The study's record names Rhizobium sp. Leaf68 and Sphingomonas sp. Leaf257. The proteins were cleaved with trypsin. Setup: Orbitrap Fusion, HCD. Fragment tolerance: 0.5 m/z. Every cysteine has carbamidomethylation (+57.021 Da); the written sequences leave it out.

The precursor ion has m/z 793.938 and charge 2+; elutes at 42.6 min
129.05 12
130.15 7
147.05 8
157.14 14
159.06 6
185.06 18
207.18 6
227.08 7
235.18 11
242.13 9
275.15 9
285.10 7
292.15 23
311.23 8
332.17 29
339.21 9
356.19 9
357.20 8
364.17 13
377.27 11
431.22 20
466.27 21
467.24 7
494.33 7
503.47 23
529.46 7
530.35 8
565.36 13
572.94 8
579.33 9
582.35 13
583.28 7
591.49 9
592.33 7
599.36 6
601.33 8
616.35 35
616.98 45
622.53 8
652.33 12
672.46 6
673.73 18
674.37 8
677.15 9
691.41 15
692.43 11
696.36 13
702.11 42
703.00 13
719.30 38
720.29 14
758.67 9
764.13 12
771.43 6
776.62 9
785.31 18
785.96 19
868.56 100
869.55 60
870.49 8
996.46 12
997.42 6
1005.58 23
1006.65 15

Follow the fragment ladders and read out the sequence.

For the precursor at m/z 793.938 in charge state 2+, the neutral mass is 1585.861 Da.

With water plus a proton (19.018) as the starting point, the y ladder from the C-terminus reads:
y1 147.05: +128.03 = K/Q
y(n) 275.15: +128.10 = possibly K/Q, or A + G (order not shown)
y(n) 332.17: +57.02 = G
y(n) 431.22: +99.05 = V
y(n) 530.35: +99.13 = V
y(n) 601.33: +70.98 = A
y(n) 672.46: +71.13 = A
y(n) 771.43: +98.97 = V
y(n) 868.56: +97.13 = P
y(n) 1005.58: +137.02 = H
Difference between MH+ and the last y ion: 581.29 = an unassigned stretch

b series | from N-terminus | start H+ (1.007):
b2 185.06: +184.05 = possibly A + L/I, or P + S (order not shown)
b3 242.13: +57.07 = G
b4 356.19: +114.06 = N
b6 582.35: +226.16 = possibly E + P, or L/I + L/I (order not shown)
b7 719.30: +136.95 = H

Together the steps give [184.05]GN[226.16]HPVAAVVG[128.10](K/Q), with each open stretch written as its mass.

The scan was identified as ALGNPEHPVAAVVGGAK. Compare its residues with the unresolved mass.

184.05 Da is AL, whose residues add up to 184.121.
226.16 Da is PE, whose residues add up to 226.095.
128.10 Da is GA, whose residues add up to 128.059.
Its calculated mass is 1585.858 Da, and the precursor gives 1585.861.

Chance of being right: 99%
Fragment ions: y1 (147.05), y3 (275.15), y4 (332.17), y5 (431.22), y6 (530.35), y7 (601.33), y8 (672.46), y9 (771.43), y10 (868.56), y11 (1005.58), y11++ (503.47), y13++ (616.35), y15++ (702.11), y16++ (758.67), b2 (185.06), b3 (242.13), b4 (356.19), b6 (582.35), b7 (719.30), y1-H2O (129.05), b4-NH3 (339.21), a2 (157.14), a7 (691.41), b7 isotope (720.29), y10 isotope (869.55), y11 isotope (1006.65)